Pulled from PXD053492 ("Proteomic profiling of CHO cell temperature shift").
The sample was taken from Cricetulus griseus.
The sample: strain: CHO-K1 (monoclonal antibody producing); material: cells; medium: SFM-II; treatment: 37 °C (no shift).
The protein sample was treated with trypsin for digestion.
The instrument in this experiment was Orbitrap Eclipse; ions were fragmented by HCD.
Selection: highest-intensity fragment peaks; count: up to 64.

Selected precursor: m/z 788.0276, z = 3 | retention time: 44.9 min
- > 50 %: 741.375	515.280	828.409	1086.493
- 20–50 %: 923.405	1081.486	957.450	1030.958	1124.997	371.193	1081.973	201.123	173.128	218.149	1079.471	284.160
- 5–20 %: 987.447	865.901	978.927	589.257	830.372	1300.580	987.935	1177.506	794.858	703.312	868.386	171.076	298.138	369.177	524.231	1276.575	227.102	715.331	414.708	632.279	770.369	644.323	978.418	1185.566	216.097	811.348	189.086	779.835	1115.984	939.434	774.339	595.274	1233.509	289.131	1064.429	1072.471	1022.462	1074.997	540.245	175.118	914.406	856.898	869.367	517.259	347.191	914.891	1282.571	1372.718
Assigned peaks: y2 +AK = 218.149, y3 +E = 347.191, y5 +PA = 515.280, y6 +E = 644.323, y7 +P = 741.375, y7++ = 371.193, y8 +S = 828.409, y8++ = 414.708, y9 +E = 957.450, y10 +E = 1086.493, y11 +V = 1185.566, y12 +D = 1300.580, y14++ +C[Carbamidomethyl]K = 794.858, y15++ +A = 830.372, y16++ +A = 865.901, y17++ +D = 923.405, y18++ +Q = 987.447, y19++ +S = 1030.958, y20++ +T = 1081.486, y21++ +S = 1124.997, b2 +LS = 201.123, b5 +TSQ = 517.259, b6 +D = 632.279, b11 = 1177.506, b11++ = 589.257, b12 +V = 1276.575, b13++ +E = 703.312, b15++ +ES = 811.348, y9-H2O = 939.434, y12-H2O = 1282.571, y16-H2O++ = 856.898, y17-H2O++ = 914.406, y17-NH3++ = 914.891, y18-H2O++ = 978.418, y18-NH3++ = 978.927, y19-NH3++ = 1022.462, y20-H2O++ = 1072.471, y21-H2O++ = 1115.984, b3-H2O = 284.160, a2 = 173.128, int. ST-H2O = 171.076, int. ST = 189.086, int. SQ = 216.097, int. PE = 227.102, int. C[Carbamidomethyl]K = 289.131, int. EPA = 298.138, int. PAEA = 369.177, int. PEPAE = 524.231, int. PEPAEA = 595.274
Call: LSTSQDAAC[Carbamidomethyl]KDVEESPEPAEAK (confidence 0.99)
Chemical formula: C96H156N26O41S
Error: -1.4 ppm
Explained intensity: 86%
Bond coverage: 18 of 21
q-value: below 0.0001
Source protein: Serine/threonine-protein phosphatase 6 regulatory subunit 3 isoform X1 (Ppp6r3, A0A9J7JKW5)
Taxon: Cricetulus griseus
Stretches of unproven order: C9-K10, P18-A19, A21-K22